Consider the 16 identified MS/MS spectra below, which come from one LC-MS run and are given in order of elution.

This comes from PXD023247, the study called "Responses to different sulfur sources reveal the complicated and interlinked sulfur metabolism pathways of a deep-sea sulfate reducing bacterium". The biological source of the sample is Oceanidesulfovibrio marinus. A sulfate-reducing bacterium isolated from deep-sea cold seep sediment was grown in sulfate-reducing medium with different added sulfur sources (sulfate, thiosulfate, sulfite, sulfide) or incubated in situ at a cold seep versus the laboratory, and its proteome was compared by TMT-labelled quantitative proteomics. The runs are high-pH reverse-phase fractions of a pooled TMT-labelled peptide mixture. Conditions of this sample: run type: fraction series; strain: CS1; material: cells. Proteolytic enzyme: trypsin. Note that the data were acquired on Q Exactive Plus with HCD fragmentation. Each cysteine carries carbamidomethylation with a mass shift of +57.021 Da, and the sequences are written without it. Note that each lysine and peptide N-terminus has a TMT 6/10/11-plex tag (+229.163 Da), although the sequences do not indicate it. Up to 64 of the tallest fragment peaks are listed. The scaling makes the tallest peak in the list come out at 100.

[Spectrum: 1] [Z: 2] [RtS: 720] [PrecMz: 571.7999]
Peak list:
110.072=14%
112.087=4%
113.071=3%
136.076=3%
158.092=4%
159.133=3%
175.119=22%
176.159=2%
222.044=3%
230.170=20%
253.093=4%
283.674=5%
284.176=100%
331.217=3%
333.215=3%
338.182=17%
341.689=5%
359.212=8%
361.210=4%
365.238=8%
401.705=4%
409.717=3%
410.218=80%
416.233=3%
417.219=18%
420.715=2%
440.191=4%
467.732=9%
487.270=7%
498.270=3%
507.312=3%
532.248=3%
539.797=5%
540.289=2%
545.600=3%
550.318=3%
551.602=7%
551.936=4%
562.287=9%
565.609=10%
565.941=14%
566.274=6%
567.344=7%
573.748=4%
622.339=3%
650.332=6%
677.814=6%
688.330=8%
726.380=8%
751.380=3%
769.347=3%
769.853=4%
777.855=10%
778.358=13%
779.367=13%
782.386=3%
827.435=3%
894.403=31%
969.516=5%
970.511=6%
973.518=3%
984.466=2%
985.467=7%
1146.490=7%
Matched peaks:
- 175.119: y1 +R
- 417.219: y5
- 532.248: y6 +D
- 782.386: y8 +HI
- 361.210: b1 +M
- 498.270: b2 +H
- 726.380: b4 +ID
- 420.715: b6++ +GG
- 158.092: y1-NH3
- 333.215: a1
- 110.072: immonium H
- 112.087: immonium R-NH3
- 230.170: whole tag
Peptide: MHIDGGAGR
Match probability: 90%
Mass error: -1.1 ppm

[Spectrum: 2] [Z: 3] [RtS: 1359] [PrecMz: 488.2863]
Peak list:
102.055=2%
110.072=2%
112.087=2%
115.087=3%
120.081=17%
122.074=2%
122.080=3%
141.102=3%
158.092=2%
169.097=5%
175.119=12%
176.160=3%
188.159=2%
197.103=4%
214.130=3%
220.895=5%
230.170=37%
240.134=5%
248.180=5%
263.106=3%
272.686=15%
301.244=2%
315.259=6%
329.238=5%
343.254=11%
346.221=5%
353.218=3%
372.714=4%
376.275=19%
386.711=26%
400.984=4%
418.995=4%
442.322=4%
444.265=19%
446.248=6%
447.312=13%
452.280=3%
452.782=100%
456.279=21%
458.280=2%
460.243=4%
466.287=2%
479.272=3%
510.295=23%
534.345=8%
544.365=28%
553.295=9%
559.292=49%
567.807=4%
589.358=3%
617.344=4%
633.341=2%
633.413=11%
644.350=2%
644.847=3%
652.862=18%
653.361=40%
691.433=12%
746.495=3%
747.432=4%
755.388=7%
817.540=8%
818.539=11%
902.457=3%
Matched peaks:
- 376.275: y1 +K
- 447.312: y2 +A
- 544.365: y3 +P
- 272.686: y3++
- 691.433: y4 +F
- 346.221: y4++
- 452.782: y6++ +GR
- 510.295: y7++ +D
- 567.807: y8++ +D
- 329.238: b1 +V
- 444.265: b2 +D
- 559.292: b3 +D
- 386.711: b5++ +GR
- 460.243: b6++ +F
- 755.388: b5-NH3
- 902.457: b6-NH3
- 301.244: a1
- 141.102: int PA-CO
- 169.097: int PA
- 214.130: int GR
- 112.087: immonium R-NH3
- 120.081: immonium F
- 230.170: whole tag
Peptide: VDDGRFPAK
Match probability: 99%
Mass error: +1.7 ppm | Source protein: Alpha-1,4-glucan:maltose-1-phosphate maltosyltransferase (glgE, A0ABX6NFE2) | Organism: Oceanidesulfovibrio marinus

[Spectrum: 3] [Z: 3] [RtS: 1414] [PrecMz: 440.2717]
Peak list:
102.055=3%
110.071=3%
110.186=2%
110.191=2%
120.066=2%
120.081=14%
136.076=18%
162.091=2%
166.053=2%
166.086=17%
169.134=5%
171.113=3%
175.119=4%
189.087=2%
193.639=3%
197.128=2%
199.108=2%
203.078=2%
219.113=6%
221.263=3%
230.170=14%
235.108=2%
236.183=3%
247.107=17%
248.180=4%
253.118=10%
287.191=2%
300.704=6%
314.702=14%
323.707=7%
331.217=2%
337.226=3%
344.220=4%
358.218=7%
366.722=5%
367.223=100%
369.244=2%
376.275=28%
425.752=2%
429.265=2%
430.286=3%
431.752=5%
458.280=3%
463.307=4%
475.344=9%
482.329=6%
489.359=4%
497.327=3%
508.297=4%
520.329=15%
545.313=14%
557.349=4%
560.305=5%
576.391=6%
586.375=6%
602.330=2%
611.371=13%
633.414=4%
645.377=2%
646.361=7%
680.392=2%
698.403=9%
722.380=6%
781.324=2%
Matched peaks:
- 376.275: y1 +K
- 475.344: y2 +V
- 576.391: y3 +T
- 337.226: y4++ +P
- 331.217: b1 +T
- 430.286: b2 +V
- 545.313: b3 +D
- 646.361: b4 +T
- 230.170: whole tag
Peptide: TVDTPTVK
Match probability: 99%
Mass error: +1.7 ppm | Source protein: Rhodanese-like domain-containing protein (DQK91_13555, A0A6P1ZDV7) | Organism: Oceanidesulfovibrio marinus

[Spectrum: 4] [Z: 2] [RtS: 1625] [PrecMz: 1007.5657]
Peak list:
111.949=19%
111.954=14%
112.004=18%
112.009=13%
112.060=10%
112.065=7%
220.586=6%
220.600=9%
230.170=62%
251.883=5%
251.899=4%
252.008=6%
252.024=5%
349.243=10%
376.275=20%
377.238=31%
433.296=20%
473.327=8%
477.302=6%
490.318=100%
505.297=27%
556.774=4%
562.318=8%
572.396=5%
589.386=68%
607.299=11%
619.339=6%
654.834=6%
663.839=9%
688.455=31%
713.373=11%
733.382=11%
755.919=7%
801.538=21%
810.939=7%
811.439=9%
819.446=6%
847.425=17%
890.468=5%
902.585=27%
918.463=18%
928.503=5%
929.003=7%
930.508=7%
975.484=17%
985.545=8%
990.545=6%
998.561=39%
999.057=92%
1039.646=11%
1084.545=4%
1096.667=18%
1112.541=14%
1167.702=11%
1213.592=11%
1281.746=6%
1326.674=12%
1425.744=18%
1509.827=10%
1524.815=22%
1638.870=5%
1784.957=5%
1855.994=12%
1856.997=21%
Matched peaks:
- 376.275: y1 +K
- 433.296: y2 +G
- 490.318: y3 +G
- 589.386: y4 +V
- 688.455: y5 +V
- 801.538: y6 +L
- 902.585: y7 +T
- 1039.646: y8 +H
- 1096.667: y9 +G
- 1167.702: y10 +A
- 1281.746: y11 +N
- 1509.827: y14 +GGN
- 819.446: y15++ +Q
- 377.238: b1 +F
- 505.297: b2 +Q
- 562.318: b3 +G
- 619.339: b4 +G
- 733.382: b5 +N
- 847.425: b6 +N
- 918.463: b7 +A
- 975.484: b8 +G
- 1112.541: b9 +H
- 556.774: b9++
- 1213.592: b10 +T
- 607.299: b10++
- 1326.674: b11 +L
- 663.839: b11++
- 1425.744: b12 +V
- 713.373: b12++
- 1524.815: b13 +V
- 654.834: b11-H2O++
- 349.243: a1
- 477.302: a2
- 890.468: a7
- 1084.545: a9
- 998.561: parent-H2O++
- 999.057: parent-NH3++
- 230.170: whole tag
Peptide: FQGGNNAGHTLVVGGK
Match probability: 99%
Mass error: +0.3 ppm | Source protein: Adenylosuccinate synthetase (purA, A0ABX6NJT5) | Organism: Oceanidesulfovibrio marinus

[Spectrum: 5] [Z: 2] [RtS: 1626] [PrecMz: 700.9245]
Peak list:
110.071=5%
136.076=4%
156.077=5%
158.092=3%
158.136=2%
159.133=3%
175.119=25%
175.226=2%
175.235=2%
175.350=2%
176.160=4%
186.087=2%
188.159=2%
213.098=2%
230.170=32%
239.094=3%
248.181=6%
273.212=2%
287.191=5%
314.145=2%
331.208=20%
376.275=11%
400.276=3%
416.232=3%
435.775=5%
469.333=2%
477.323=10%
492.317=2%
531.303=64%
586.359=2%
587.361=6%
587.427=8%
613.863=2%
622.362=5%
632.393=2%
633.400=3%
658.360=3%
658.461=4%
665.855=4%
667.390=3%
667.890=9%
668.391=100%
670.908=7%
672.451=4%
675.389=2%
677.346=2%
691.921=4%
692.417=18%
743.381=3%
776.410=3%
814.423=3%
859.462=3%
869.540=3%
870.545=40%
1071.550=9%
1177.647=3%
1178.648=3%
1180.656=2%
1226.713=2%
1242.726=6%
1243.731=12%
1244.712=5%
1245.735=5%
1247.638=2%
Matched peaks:
- 175.119: y1 +R
- 531.303: y4 +LGW
- 743.381: y6 +PD
- 814.423: y7 +A
- 587.427: b1 +K
- 658.461: b2 +A
- 870.545: b4 +PD
- 435.775: b4++
- 492.317: b5++ +L
- 613.863: b7++ +GW
- 158.092: y1-NH3
- 691.921: parent-H2O++
- 692.417: parent-NH3++
- 230.170: whole tag
Peptide: KAPDLGWR
Match probability: 98%
Mass error: +0.2 ppm

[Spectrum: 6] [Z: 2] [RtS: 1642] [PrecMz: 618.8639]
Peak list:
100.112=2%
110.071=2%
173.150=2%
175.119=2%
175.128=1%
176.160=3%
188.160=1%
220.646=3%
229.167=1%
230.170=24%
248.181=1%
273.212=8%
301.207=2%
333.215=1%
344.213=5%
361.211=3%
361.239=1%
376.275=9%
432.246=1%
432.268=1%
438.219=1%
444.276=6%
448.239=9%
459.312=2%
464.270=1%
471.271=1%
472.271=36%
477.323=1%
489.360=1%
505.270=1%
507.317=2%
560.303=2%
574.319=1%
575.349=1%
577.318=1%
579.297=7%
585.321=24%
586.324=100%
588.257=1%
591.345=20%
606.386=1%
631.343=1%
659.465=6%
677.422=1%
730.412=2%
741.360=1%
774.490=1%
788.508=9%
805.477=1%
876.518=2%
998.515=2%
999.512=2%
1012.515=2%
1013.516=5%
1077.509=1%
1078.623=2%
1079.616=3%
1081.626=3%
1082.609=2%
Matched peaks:
- 376.275: y1 +K
- 507.317: y2 +M
- 606.386: y3 +V
- 677.422: y4 +A
- 805.477: y5 +Q
- 876.518: y6 +A
- 361.211: b1 +M
- 432.246: b2 +A
- 560.303: b3 +Q
- 631.343: b4 +A
- 730.412: b5 +V
- 333.215: a1
- 230.170: whole tag
Peptide: MAQAVMK
Match probability: 90%
Mass error: -0.3 ppm

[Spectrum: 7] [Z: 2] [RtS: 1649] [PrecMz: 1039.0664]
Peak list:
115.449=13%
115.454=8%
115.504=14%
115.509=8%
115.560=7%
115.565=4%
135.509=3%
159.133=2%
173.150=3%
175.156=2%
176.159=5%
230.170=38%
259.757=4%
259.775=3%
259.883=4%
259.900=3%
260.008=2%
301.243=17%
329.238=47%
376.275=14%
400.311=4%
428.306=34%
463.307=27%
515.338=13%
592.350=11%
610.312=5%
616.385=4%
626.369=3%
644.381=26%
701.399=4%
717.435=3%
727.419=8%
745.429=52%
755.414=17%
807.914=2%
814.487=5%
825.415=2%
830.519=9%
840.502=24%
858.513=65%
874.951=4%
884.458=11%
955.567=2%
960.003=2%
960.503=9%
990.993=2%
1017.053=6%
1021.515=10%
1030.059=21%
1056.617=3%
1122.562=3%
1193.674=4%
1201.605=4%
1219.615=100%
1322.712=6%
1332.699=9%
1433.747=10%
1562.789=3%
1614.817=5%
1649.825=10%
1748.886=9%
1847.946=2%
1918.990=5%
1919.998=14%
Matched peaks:
- 376.275: y1 +K
- 463.307: y2 +S
- 592.350: y3 +E
- 755.414: y4 +Y
- 884.458: y5 +E
- 1021.515: y6 +H
- 1122.562: y7 +T
- 1219.615: y8 +P
- 610.312: y8++
- 1332.699: y9 +I
- 1433.747: y10 +T
- 1562.789: y11 +E
- 1649.825: y12 +S
- 825.415: y12++
- 1748.886: y13 +V
- 874.951: y13++
- 329.238: b1 +V
- 428.306: b2 +V
- 515.338: b3 +S
- 644.381: b4 +E
- 745.429: b5 +T
- 858.513: b6 +I
- 955.567: b7 +P
- 1056.617: b8 +T
- 1193.674: b9 +H
- 1322.712: b10 +E
- 1614.817: b12 +YE
- 807.914: b12++
- 1201.605: y8-H2O
- 626.369: b4-H2O
- 727.419: b5-H2O
- 840.502: b6-H2O
- 301.243: a1
- 400.311: a2
- 616.385: a4
- 717.435: a5
- 830.519: a6
- 1030.059: parent-H2O++
- 230.170: whole tag
Peptide: VVSETIPTHEYESK
Match probability: 99%
Mass error: +1.8 ppm

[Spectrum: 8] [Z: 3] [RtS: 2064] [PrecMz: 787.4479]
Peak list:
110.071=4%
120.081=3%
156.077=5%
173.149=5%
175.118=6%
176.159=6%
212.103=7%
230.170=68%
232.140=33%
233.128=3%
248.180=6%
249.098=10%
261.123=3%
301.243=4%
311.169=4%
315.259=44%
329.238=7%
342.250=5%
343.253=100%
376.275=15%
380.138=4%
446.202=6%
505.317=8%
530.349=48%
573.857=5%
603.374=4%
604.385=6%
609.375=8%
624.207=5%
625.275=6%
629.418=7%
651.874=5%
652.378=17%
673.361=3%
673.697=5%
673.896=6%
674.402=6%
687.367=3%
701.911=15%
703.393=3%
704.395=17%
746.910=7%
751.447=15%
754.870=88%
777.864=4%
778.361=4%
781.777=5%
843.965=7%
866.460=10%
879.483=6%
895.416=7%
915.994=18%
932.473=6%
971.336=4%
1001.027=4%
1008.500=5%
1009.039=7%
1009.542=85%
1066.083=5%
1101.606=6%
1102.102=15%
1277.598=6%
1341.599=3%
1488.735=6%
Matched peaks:
- 376.275: y1 +K
- 530.349: y3 +PG
- 629.418: y4 +V
- 573.857: y6++ +CK
- 609.375: y7++ +A
- 673.896: y8++ +E
- 843.965: y11++ +NPE
- 879.483: y12++ +A
- 1009.542: y14++ +PY
- 673.361: y14+++
- 343.253: b1 +I
- 603.374: b3 +PY
- 674.402: b4 +A
- 866.460: b11++
- 915.994: b12++ +V
- 1001.027: y14-NH3++
- 315.259: a1
- 781.777: parent-NH3+++
- 212.103: int NP
- 233.128: int PY-CO
- 261.123: int PY
- 446.202: int PYAN
- 230.170: whole tag
- 673.697: y14+++ M+1
Peptide: IPYANPEEACKVPGK
Match probability: 99%
Mass error: +1.7 ppm | Source protein: sulfate adenylyltransferase (sat, A0A6P1ZKR7) | Organism: Oceanidesulfovibrio marinus

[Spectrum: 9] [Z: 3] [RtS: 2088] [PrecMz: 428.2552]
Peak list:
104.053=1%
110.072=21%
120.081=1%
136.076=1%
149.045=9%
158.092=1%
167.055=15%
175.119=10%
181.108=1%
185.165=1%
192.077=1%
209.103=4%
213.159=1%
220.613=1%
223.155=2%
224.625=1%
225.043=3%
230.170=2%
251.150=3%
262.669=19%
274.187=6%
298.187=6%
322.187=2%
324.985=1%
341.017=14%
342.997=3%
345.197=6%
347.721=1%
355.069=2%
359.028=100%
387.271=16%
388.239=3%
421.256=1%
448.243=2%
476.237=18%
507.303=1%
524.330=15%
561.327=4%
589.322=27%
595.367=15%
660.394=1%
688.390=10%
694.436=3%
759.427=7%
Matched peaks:
- 175.119: y1 +R
- 274.187: y2 +V
- 387.271: y3 +L
- 524.330: y4 +H
- 262.669: y4++
- 595.367: y5 +A
- 298.187: y5++
- 694.436: y6 +V
- 347.721: y6++
- 345.197: b1 +D
- 476.237: b2 +M
- 589.322: b3 +L
- 688.390: b4 +V
- 759.427: b5 +A
- 158.092: y1-NH3
- 507.303: y4-NH3
- 448.243: a2
- 561.327: a3
- 660.394: a4
- 181.108: int AH-CO
- 185.165: int LV-CO
- 209.103: int AH
- 213.159: int LV
- 223.155: int HL-CO
- 251.150: int HL
- 322.187: int AHL
- 421.256: int LVAH
- 104.053: immonium M
- 110.072: immonium H
- 230.170: whole tag
Peptide: DMLVAHLVR
Match probability: 99%
Mass error: +0.6 ppm | Source protein: Nucleotide-binding protein DQK91_17750 (DQK91_17750, A0A6P1ZDF2) | Organism: Oceanidesulfovibrio marinus

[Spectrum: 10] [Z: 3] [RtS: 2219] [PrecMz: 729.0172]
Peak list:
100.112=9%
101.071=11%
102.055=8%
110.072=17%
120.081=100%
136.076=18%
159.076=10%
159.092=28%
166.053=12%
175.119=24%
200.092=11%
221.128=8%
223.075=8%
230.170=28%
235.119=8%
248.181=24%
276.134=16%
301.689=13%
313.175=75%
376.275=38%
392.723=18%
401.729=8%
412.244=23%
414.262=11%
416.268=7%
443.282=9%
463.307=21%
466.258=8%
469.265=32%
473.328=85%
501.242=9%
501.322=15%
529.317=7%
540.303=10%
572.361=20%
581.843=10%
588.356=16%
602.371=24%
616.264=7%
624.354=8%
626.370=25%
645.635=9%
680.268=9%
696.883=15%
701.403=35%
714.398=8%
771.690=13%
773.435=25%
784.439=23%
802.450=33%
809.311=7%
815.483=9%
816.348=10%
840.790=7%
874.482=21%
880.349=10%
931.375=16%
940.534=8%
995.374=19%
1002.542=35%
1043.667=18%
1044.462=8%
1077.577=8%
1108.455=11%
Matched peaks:
- 175.119: y1 +R
- 680.268: y5
- 809.311: y6 +E
- 880.349: y7 +A
- 995.374: y8 +D
- 1108.455: y9 +L
- 501.322: b3 +SLA
- 572.361: b4 +A
- 701.403: b5 +E
- 802.450: b6 +T
- 1077.577: b8 +FQ
- 501.242: y4-CH4SO
- 616.264: y5-CH4SO
- 816.348: y7-CH4SO
- 931.375: y8-CH4SO
- 1044.462: y9-CH4SO
- 784.439: b6-H2O
- 473.328: a3
- 101.071: immonium Q
- 102.055: immonium E
- 120.081: immonium F
- 230.170: whole tag
Peptide: SLAAETFQLDAEDM(+15.99)NER
Match probability: 99%
Mass error: +4.1 ppm | Source protein: HAD family phosphatase (DQK91_13320, A0A6P1ZF41) | Organism: Oceanidesulfovibrio marinus

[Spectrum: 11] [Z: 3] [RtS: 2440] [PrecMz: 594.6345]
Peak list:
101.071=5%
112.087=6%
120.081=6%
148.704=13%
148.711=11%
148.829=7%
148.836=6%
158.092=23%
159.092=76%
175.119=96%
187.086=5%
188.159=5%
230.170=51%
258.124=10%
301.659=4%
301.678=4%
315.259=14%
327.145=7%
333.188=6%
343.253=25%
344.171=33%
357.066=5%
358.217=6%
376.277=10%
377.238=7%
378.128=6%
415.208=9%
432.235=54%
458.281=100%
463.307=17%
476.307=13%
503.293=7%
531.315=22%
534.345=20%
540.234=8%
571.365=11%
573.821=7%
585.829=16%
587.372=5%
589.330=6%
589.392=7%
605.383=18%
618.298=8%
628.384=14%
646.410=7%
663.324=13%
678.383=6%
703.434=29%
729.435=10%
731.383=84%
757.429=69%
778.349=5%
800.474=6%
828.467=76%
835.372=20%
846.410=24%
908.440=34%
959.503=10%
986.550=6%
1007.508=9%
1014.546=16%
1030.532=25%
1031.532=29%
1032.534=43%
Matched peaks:
- 175.119: y1 +R
- 333.188: y3 +TG
- 503.293: y5 +GL
- 663.324: y6 +C
- 778.349: y7 +D
- 835.372: y8 +G
- 540.234: y10++ +PM(+15.99)
- 377.238: b1 +F
- 476.307: b2 +V
- 589.392: b3 +I
- 646.410: b4 +G
- 703.434: b5 +G
- 158.092: y1-NH3
- 112.087: immonium R-NH3
- 120.081: immonium F
- 230.170: whole tag
Peptide: FVIGGPM(+15.99)GDCGLTGR
Match probability: 99%
Mass error: +0.8 ppm | Source protein: S-adenosylmethionine synthase (metK, A0A6P1ZJX8) | Organism: Oceanidesulfovibrio marinus
Further peaks fit a co-eluting peptide: LDLGEAWR, charge 2, m/z 594.83; its peaks: y3 432.235, b2 458.281, b3 571.365, y5 618.298, b4 628.384, y6 731.383, b5 757.429, b6 828.467, y7 846.410, b7 1014.546

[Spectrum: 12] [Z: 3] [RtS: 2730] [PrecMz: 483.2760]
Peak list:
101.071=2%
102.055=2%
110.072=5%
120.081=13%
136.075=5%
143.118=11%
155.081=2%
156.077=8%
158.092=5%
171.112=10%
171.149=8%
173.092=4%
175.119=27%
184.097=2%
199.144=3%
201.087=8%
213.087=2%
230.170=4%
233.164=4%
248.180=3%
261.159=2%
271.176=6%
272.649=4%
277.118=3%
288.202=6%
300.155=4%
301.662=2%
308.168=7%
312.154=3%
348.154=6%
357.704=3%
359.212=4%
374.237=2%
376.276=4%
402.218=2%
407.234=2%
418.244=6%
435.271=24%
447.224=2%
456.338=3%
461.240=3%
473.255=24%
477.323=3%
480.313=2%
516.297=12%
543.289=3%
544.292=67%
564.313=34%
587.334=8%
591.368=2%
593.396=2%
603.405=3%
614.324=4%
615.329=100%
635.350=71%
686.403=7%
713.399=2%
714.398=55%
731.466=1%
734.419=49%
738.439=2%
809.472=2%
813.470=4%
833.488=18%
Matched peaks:
- 175.119: y1 +R
- 288.202: y2 +L
- 435.271: y3 +F
- 564.313: y4 +E
- 635.350: y5 +A
- 734.419: y6 +V
- 833.488: y7 +V
- 359.212: b1 +E
- 473.255: b2 +N
- 544.292: b3 +A
- 615.329: b4 +A
- 714.398: b5 +V
- 813.470: b6 +V
- 158.092: y1-NH3
- 271.176: y2-NH3
- 418.244: y3-NH3
- 516.297: a3
- 587.334: a4
- 686.403: a5
- 143.118: int AV-CO
- 171.112: int AV
- 171.149: int VV-CO
- 173.092: int AE-CO
- 199.144: int VV
- 201.087: int AE
- 233.164: int FL-CO
- 261.159: int FL
- 277.118: int EF
- 300.155: int VAE
- 348.154: int AEF
- 447.224: int VAEF
- 461.240: int AEFL
- 102.055: immonium E
- 120.081: immonium F
- 230.170: whole tag
Peptide: ENAAVVAEFLR
Match probability: 99%
Mass error: +1.9 ppm | Source protein: Precorrin-2 C(20)-methyltransferase (cobI, A0ABX6NEV3) | Organism: Oceanidesulfovibrio marinus

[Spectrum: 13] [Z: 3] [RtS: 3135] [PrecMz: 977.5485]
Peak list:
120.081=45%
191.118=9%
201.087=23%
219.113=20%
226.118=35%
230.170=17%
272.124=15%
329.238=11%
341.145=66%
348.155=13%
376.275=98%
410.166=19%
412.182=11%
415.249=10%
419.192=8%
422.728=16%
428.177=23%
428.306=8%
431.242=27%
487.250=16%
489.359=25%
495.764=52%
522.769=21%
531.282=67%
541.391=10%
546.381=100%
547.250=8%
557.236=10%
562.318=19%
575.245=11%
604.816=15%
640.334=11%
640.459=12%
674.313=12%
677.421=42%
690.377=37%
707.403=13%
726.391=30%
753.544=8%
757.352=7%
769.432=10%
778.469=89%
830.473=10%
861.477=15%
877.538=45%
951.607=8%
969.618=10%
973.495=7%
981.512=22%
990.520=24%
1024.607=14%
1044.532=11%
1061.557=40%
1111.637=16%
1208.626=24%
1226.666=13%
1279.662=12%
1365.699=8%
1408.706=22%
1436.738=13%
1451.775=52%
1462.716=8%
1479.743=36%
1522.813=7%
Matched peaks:
- 769.432: y11++
- 981.512: y15++
- 329.238: b1 +V
- 428.306: b2 +V
- 541.391: b3 +L
- 640.459: b4 +V
- 753.544: b5 +L
- 969.618: b7 +SE
- 951.607: b7-H2O
- 120.081: immonium F
- 230.170: whole tag
Peptide: VVLVLSEPPDDFEGGEIKPIYR
Match probability: 90%
Mass error: +1.0 ppm

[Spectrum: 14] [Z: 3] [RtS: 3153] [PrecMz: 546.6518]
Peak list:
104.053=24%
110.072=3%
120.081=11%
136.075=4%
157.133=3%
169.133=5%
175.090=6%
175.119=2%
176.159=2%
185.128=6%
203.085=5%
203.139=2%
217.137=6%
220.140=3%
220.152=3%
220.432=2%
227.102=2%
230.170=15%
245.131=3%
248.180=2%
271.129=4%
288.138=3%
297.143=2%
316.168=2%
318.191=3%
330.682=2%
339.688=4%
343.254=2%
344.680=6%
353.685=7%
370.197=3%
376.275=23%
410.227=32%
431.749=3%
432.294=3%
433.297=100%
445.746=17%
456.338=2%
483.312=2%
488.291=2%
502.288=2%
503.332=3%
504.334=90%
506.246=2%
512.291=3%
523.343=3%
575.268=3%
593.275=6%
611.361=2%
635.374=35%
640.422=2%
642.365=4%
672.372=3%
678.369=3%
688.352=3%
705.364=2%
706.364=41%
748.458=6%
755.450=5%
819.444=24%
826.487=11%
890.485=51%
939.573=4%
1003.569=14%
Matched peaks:
- 376.275: y1 +K
- 433.297: y2 +G
- 504.334: y3 +A
- 635.374: y4 +M
- 318.191: y4++
- 748.458: y5 +L
- 506.246: b2 +M(+15.99)E
- 593.275: b3 +S
- 706.364: b4 +I
- 819.444: b5 +L
- 890.485: b6 +A
- 1003.569: b7 +L
- 575.268: b3-H2O
- 642.365: b4-CH4SO
- 688.352: b4-H2O
- 755.450: b5-CH4SO
- 826.487: b6-CH4SO
- 939.573: b7-CH4SO
- 678.369: a4
- 157.133: int LA-CO
- 175.090: int MA-CO
- 185.128: int LA
- 203.085: int MA
- 217.137: int LM-CO
- 245.131: int LM
- 316.168: int ALM
- 104.053: immonium M
- 230.170: whole tag
Peptide: M(+15.99)ESILALMAGK
Match probability: 99%
Mass error: +2.3 ppm

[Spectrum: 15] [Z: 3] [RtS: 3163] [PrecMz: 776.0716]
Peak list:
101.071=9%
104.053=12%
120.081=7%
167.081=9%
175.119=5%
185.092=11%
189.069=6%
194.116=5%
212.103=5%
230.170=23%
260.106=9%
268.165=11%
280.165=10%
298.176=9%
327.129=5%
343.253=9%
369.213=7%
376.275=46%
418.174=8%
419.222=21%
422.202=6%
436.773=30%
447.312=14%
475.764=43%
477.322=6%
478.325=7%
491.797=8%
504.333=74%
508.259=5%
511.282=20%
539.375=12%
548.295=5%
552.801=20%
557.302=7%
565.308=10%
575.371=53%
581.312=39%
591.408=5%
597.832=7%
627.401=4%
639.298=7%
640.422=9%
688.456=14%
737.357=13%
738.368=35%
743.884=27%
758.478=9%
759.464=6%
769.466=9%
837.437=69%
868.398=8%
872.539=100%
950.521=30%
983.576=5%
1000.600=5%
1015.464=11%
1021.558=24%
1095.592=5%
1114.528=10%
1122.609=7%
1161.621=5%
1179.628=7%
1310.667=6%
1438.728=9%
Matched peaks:
- 175.119: y1 +R
- 565.308: y4 +YIN
- 737.357: y6 +GD
- 868.398: y7 +M
- 1015.464: y8 +F
- 1114.528: y9 +V
- 343.253: b1 +L
- 539.375: b3 +PV
- 640.422: b4 +T
- 769.466: b5 +E
- 1095.592: b8-H2O
- 101.071: immonium Q
- 104.053: immonium M
- 120.081: immonium F
- 230.170: whole tag
Peptide: LPVTEQDTVVFMGDYINR
Match probability: 90%
Mass error: +2.2 ppm

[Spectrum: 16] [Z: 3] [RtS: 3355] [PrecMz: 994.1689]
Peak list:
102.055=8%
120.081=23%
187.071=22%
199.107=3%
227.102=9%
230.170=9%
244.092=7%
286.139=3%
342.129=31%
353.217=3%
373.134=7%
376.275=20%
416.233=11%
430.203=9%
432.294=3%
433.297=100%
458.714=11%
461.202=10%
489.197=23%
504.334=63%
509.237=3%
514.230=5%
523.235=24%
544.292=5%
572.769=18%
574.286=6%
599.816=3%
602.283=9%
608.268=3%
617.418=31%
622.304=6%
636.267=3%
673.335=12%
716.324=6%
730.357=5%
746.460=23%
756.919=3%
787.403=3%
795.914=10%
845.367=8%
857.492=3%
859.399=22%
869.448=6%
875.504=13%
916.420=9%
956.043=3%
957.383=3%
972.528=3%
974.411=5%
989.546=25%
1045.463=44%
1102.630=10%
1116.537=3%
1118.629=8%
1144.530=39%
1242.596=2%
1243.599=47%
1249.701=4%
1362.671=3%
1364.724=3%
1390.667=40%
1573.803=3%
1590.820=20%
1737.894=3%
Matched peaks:
- 376.275: y1 +K
- 433.297: y2 +G
- 504.334: y3 +A
- 617.418: y4 +L
- 746.460: y5 +E
- 875.504: y6 +E
- 989.546: y7 +N
- 1102.630: y8 +L
- 1249.701: y9 +F
- 1364.724: y10 +D
- 1590.820: y12 +PE
- 795.914: y12++
- 1737.894: y13 +F
- 869.448: y13++
- 416.233: b2 +AD
- 544.292: b3 +Q
- 673.335: b4 +E
- 730.357: b5 +G
- 859.399: b6 +E
- 916.420: b7 +G
- 1045.463: b8 +E
- 1144.530: b9 +V
- 1243.599: b10 +V
- 1390.667: b11 +F
- 857.492: y6-H2O
- 972.528: y7-NH3
- 1573.803: y12-NH3
- 787.403: y12-NH3++
- 1116.537: a9
- 1362.671: a11
- 187.071: int EG
- 199.107: int PE-CO
- 227.102: int PE
- 244.092: int DQ
- 286.139: int GEV
- 342.129: int PED
- 373.134: int DQE
- 489.197: int FPED
- 602.283: int PEDFL
- 716.324: int PEDFLN
- 102.055: immonium E
- 120.081: immonium F
- 230.170: whole tag
Peptide: ADQEGEGEVVFPEDFLNEELAGK
Match probability: 99%
Mass error: +3.1 ppm | Source protein: Trigger factor (tig, A0A6P1ZGE1) | Organism: Oceanidesulfovibrio marinus